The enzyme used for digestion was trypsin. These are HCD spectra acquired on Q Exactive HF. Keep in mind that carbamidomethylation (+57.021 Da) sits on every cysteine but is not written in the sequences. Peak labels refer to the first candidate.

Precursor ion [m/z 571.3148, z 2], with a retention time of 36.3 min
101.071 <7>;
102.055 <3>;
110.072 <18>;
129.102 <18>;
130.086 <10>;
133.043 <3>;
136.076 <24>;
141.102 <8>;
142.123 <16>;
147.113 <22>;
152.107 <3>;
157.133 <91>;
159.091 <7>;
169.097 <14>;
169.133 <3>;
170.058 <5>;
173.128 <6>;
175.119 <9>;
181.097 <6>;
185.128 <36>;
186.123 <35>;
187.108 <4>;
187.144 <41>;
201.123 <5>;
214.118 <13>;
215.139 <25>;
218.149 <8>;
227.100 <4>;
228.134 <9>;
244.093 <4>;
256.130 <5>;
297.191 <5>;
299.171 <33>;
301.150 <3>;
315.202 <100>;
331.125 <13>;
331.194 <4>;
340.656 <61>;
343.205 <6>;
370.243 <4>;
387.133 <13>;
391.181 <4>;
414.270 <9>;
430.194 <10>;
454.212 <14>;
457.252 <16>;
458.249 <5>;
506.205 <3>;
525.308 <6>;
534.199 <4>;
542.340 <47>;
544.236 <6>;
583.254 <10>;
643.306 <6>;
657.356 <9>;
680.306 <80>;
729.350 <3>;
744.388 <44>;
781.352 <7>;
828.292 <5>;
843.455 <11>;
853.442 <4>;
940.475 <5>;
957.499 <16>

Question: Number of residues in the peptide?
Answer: Its length is 11 residues.

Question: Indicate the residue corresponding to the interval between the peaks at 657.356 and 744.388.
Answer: Between the peaks lies a gap of 87.032, matching serine (S), for which the residue mass is 87.032.

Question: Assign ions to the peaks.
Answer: Imm-Q 101.071, y1-H2O 129.102, y1-NH3 130.086, int(PA-CO) 141.102, y1 147.113, a2 157.133, int(PA) 169.097, b2 185.128, int(NV-CO) 186.123, int(VS) 187.108, y2-NH3 201.123, int(NV) 214.118, y2 218.149, int(IN) 228.134, int(DQ) 244.093, y3-H2O 297.191, b3 299.171, int(NVS) 301.150, y3 315.202, int(SDQ) 331.125, y4 414.270, int(VSDQ) 430.194, y5-NH3 525.308, y6 657.356, y7 744.388, y8 843.455, y9-NH3 940.475, y9 957.499

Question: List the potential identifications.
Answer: AINVSDQVPAK
Match confidence: confident
Alternative assignments: none in contention

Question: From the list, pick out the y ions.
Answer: y1, y2, y3, y4, y6, y7, y8 and y9.

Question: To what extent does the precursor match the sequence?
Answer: The m/z should be 571.3142 in theory, so the error is +1.0 ppm.